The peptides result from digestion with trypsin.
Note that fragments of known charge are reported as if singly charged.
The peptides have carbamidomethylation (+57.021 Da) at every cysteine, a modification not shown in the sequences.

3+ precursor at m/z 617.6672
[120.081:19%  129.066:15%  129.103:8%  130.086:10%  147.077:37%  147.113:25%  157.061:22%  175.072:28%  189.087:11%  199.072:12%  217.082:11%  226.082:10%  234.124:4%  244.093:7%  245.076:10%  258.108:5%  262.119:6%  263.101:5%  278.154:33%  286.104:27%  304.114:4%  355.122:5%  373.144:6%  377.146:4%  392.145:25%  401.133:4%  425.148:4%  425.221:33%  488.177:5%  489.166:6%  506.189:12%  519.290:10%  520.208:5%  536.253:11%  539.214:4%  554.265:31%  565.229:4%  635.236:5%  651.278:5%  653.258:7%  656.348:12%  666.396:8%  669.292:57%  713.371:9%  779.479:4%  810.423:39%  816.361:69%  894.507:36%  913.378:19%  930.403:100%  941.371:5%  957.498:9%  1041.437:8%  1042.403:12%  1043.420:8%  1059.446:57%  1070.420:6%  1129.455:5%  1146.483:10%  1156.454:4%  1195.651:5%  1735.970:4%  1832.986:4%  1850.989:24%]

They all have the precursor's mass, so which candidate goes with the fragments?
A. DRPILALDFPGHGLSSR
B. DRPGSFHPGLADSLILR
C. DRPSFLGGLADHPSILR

A, i.e. DRPILALDFPGHGLSSR.

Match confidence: near certain
Labelled peaks:
ion	m/z
Imm-F	120.081
y(5)	519.290
y(6)	656.348
b(6)	666.396
y(7)	713.371
b(7)	779.479
y(8)	810.423
b(8)	894.507
y(9)	957.498
b(11)	1195.651
y(16)	1735.970
p	1850.989